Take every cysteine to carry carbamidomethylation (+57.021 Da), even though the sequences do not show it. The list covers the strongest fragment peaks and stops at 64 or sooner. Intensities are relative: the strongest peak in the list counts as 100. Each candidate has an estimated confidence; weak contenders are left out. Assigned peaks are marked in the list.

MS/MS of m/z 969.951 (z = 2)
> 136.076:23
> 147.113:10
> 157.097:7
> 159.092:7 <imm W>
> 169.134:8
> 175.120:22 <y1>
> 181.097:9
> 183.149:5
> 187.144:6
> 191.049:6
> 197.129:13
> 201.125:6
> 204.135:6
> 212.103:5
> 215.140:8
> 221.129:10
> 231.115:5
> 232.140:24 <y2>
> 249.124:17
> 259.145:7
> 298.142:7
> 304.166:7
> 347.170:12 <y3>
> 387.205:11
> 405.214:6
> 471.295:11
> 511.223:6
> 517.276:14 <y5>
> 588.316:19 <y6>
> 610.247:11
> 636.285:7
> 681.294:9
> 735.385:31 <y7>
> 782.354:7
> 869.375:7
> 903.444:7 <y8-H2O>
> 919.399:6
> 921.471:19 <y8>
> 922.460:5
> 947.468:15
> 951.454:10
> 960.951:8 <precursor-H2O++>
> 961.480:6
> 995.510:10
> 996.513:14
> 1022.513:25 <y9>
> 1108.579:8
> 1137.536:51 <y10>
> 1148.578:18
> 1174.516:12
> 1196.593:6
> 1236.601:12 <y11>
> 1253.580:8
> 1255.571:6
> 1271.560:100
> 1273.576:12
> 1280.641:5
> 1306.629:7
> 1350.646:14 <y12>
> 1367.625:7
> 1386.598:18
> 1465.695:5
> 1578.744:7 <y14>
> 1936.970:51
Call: TGTTNNNVDTWFAGIDGR
Probability correct: 99%
Chemical formula: C82H123N25O30; Monoisotopic mass: 1937.8868 Da; Bond coverage: 12 of 17; Neutral mass: 1937.887 Da

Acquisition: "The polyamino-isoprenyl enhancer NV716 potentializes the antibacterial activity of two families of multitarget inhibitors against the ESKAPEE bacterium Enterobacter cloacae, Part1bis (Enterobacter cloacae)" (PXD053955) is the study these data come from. The sample derives from Enterobacter cloacae. Sample conditions: strain: ATCC 23355; material: cell lysate; extract: streptavidin enrichment of click-labelled proteins. Proteins were digested with trypsin. The data come from Q Exactive Plus. Note that fragments of known charge are reported as if singly charged.